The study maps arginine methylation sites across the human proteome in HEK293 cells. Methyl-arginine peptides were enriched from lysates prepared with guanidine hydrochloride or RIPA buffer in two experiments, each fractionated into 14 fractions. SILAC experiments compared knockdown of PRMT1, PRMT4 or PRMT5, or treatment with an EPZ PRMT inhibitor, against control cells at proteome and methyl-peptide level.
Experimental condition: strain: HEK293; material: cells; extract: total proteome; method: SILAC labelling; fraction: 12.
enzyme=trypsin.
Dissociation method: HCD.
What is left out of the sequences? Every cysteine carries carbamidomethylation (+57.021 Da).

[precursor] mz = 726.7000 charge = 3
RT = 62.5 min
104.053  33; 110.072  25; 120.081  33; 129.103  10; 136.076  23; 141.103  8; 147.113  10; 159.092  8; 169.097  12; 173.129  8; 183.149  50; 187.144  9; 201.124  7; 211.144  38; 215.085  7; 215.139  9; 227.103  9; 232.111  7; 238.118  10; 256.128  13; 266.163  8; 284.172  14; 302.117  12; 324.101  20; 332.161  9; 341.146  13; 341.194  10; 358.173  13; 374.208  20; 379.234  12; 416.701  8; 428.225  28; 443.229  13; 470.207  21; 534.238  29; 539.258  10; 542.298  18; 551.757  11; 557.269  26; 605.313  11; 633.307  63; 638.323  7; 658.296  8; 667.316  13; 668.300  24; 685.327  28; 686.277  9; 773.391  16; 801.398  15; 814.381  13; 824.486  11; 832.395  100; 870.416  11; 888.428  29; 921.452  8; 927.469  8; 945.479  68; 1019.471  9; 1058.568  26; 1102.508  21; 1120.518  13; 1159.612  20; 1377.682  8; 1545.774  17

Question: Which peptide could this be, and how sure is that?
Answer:
1. PLYCVPASMTLLFQESGHK, probability 0.99

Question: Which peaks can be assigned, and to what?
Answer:
- immonium M, 104.05
- immonium H, 110.07
- immonium F, 120.08
- y1-H2O, 129.10
- immonium Y, 136.08
- internal PA-CO, 141.10
- y1, 147.11
- internal PA, 169.10
- a2, 183.15
- internal TL-CO, 187.14
- b2, 211.14
- internal TL, 215.14
- internal PAS-H2O, 238.12
- internal PAS, 256.13
- y2-H2O, 266.16
- y2, 284.17
- internal YC, 324.10
- y3, 341.19
- b3, 374.21
- y7²⁺, 416.70
- y4, 428.23
- b4, 534.24
- y5-H2O, 539.26
- y5, 557.27
- a5, 605.31
- b5, 633.31
- y6-H2O, 667.32
- y6-NH3, 668.30
- y6, 685.33
- y14²⁺, 773.39
- b7, 801.40
- y7-H2O, 814.38
- y7, 832.40
- b8-H2O, 870.42
- b8, 888.43
- y8-H2O, 927.47
- y8, 945.48
- b9, 1019.47
- y9, 1058.57
- b10-H2O, 1102.51
- b10, 1120.52
- y10, 1159.61
- y12, 1377.68
- y14, 1545.77

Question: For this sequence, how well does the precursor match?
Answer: Using the theoretical m/z of 726.6956, one obtains an error of +6.1 ppm.

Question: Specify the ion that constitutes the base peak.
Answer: The peak at m/z 832.395 is assigned to y7, which represents the last 7 residues (FQESGHK), charge 1+.

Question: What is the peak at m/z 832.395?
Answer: m/z 832.395 is identified as y7, representing the last 7 residues (FQESGHK), charge 1+.

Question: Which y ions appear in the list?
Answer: y1, y2, y3, y4, y5, y6, y7, y8, y9, y10, y12 and y14.